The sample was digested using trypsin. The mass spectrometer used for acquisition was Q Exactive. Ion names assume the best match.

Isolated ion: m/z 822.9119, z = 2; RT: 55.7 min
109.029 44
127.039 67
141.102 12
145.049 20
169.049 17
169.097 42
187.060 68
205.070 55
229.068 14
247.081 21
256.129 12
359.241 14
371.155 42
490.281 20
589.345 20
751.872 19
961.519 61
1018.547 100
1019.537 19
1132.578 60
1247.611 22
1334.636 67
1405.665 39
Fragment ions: 359.241: y3 +ALR; 490.281: y4 +M; 589.345: y5 +V; 961.519: y8 +PFQ; 1018.547: y9 +G; 1132.578: y10 +N; 1247.611: y11 +D; 1334.636: y12 +S; 1405.665: y13 +A; 751.872: y14++ +P; 141.102: internal-AP-CO; 169.097: internal-AP; 256.129: internal-PAS; 371.155: internal-PASD
Candidates: {"AAPASDNGPFQVMALR": 0.99}
Elemental formula: C71H113N21O22S
Calculated mass: 1643.8090 Da
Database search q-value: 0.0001
Protein: IgE-binding protein (AFUA_6G00430, Q4W8Z7)
Residues: 21-36
Measured neutral mass: 1643.809 Da
Stretches of unproven order: P9-Q11, A14-R16